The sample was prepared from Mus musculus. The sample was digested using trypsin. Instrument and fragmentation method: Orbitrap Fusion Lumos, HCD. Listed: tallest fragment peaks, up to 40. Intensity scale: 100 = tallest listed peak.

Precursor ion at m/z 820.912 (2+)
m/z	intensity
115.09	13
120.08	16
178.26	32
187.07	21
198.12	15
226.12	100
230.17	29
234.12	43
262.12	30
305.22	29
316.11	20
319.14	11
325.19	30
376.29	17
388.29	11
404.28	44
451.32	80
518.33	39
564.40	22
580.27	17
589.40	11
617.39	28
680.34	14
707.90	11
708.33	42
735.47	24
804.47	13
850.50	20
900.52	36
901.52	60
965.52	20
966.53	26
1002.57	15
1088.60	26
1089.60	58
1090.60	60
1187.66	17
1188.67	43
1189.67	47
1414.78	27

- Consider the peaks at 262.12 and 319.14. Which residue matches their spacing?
  Taking the difference yields 57.02, in agreement with glycine (G), residue mass 57.02.

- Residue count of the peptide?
  Residues: 12.

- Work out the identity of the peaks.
  y1 (451.32); a2 (234.12); b2 (262.12); whole tag (305.22); y4 (735.47); y2 (564.40); internal GEE (316.11); y5 (850.50); y6 (965.52); Imm-F (120.08); b3 (319.14)

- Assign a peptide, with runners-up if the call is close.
  NFGEEVDDGNLK(+304.21), probability 99%

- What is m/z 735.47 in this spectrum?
  You are looking at y4 at m/z 735.47, which corresponds to the last 4 residues (GNLK), charge 1+.

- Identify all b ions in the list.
  b2 and b3.